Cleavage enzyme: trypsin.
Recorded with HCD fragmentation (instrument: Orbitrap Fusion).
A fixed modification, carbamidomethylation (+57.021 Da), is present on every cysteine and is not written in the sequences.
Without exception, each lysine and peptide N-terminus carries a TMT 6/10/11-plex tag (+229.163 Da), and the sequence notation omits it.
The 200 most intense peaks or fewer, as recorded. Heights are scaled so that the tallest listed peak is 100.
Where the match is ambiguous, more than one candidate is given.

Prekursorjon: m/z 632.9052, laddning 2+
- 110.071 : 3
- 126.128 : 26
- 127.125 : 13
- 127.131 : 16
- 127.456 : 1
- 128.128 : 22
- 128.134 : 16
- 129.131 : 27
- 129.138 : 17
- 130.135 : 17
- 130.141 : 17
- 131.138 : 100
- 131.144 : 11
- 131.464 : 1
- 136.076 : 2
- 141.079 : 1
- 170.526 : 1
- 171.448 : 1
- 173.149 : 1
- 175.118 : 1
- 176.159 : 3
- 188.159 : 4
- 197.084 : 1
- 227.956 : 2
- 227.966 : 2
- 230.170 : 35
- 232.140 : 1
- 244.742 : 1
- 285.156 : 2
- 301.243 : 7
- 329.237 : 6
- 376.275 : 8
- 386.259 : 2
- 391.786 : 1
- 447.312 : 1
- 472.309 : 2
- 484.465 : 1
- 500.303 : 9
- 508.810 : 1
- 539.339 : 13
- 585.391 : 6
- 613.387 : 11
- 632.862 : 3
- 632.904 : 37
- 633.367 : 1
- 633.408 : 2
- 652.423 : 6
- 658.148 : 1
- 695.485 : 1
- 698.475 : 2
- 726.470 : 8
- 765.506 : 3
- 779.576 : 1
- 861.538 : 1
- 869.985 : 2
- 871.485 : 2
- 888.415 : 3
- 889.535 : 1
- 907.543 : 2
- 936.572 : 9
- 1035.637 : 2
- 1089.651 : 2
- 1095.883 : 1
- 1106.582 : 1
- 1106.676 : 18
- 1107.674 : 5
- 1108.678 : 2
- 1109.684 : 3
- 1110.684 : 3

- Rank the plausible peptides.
  VGNLIYK
How sure: 99%

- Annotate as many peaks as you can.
  tag reporter = 126.13, tag reporter = 127.13, tag reporter = 127.13, tag reporter = 128.13, tag reporter = 128.13, tag reporter = 129.13, tag reporter = 129.14, tag reporter = 130.14, tag reporter = 130.14, tag reporter = 131.14, tag reporter = 131.14, Y immonium = 136.08, intact tag = 230.17, int GNL = 285.16, a1 = 301.24, b1 = 329.24, y1 = 376.28, b2 = 386.26, a3 = 472.31, b3 = 500.30, y2 = 539.34, a4 = 585.39, b4 = 613.39, precursor²⁺ = 632.90, precursor²⁺ iso1 = 633.41, y3 = 652.42, a5 = 698.48, b5 = 726.47, y4 = 765.51, a6 = 861.54, b6 = 889.54, y6 = 936.57

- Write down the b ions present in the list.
  b1, b2, b3, b4, b5 and b6.

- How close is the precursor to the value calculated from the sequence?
  The computed m/z is 632.9051; the error is therefore +0.2 ppm.

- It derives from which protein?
  Female sterile (1) M3 (fs(1)M3, Q9W451), residues 531 to 537.